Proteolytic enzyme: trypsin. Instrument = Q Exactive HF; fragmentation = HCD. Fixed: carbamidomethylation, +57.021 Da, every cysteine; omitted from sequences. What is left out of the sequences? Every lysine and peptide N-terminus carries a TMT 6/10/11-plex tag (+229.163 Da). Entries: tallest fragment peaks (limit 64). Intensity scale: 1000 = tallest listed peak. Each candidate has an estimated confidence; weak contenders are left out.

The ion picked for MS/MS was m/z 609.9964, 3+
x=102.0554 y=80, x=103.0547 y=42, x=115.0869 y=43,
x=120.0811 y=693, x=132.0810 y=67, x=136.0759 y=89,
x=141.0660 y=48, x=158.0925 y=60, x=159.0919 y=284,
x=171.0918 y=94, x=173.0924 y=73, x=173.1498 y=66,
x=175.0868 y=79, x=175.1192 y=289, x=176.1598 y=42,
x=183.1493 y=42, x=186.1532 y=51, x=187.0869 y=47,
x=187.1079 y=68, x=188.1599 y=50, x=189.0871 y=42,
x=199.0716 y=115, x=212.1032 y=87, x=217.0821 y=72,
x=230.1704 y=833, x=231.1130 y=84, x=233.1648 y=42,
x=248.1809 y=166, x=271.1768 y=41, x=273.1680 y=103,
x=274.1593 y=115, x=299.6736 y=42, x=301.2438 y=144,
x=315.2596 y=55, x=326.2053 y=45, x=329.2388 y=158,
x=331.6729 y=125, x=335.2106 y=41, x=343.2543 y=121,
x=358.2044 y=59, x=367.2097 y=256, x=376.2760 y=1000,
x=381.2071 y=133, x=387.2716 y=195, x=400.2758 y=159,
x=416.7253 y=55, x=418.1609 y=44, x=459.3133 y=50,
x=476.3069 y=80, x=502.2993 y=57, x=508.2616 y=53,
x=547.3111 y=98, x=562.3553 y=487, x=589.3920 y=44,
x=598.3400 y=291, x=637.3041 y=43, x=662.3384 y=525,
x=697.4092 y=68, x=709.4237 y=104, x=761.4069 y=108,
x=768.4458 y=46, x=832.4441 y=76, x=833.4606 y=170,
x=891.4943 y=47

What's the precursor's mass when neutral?
1826.967 Da [(m/z − 1.00728) × 3].

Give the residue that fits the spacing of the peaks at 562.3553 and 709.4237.
The separation is 147.0684, consistent with phenylalanine (F) at residue mass 147.0684.

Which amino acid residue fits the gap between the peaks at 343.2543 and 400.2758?
Observed 57.0215, residue mass 57.0215, matched to glycine (G).

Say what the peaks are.
376.2760 y1 | 562.3553 y2 | 709.4237 y3 | 343.2543 b1 | 400.2758 b2 | 547.3111 b3 | 662.3384 b4 | 761.4069 b5 | 832.4441 b6 | 273.1680 y2-NH3^2 | 598.3400 b4-CH4SO | 697.4092 b5-CH4SO | 768.4458 b6-CH4SO | 315.2596 a1 | 189.0871 int. SE-CO | 199.0716 int. SE-H2O | 217.0821 int. SE | 102.0554 imm. E | 120.0811 imm. F | 159.0919 imm. W | 230.1704 tag ion

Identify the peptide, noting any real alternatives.
#1 IGM(+15.99)DVAASEFWK: 99%

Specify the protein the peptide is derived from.
phosphopyruvate hydratase (EMIHUDRAFT_420746, R1DW82), residues 300 to 311 (not unique: other genes encoding it, 1).

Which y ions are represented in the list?
y1, y2 and y3.